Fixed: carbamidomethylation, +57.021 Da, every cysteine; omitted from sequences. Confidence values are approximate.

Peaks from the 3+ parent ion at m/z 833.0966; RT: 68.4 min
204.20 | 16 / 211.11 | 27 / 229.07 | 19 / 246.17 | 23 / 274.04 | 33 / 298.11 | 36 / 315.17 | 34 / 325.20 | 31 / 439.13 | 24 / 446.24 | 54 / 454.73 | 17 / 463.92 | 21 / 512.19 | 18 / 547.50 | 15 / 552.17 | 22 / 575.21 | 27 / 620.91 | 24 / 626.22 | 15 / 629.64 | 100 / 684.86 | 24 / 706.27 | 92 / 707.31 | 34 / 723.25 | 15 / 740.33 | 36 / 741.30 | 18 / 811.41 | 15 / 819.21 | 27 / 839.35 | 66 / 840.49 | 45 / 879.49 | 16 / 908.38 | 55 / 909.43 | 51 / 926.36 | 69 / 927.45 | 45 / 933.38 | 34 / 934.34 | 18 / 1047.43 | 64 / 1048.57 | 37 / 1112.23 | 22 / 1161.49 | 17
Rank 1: PPIGFNNVSWQPLNNIMEGLTR - 0.99
Mods: none
Explained intensity: 68%
Protein: Dipeptide-binding protein DppE (dppE, P26906)
Protein positions: 59-80
Species: Bacillus subtilis
Peptide ends: one end was not made by the enzyme
Annotation: 446.24 y4+, 512.19 b5+, 575.21 y5+, 620.91 b11++, 626.22 b6+, 629.64 y11++, 706.27 y6+, 707.31 y6+ M+1, 723.25 b7-NH3+, 740.33 b7+, 741.30 b7+ M+1, 811.41 a8+, 819.21 y7+, 839.35 b8+, 840.49 b8+ M+1, 879.49 y15++, 908.38 b9-H2O+, 926.36 b9+, 927.45 b9+ M+1, 933.38 y8+, 934.34 y8+ M+1, 1047.43 y9+, 1048.57 y9+ M+1

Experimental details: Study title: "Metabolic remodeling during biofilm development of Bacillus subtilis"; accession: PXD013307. The origin of the sample is Bacillus subtilis subsp. subtilis NCIB 3610 = ATCC 6051 = DSM 10. Conditions of this sample: strain: NCIB 3610; material: pellicle biofilm cells; time: 28 h. Cleaved with trypsin. Dissociation method: HCD. Fragments were measured at unit resolution, so match them within 0.5 m/z.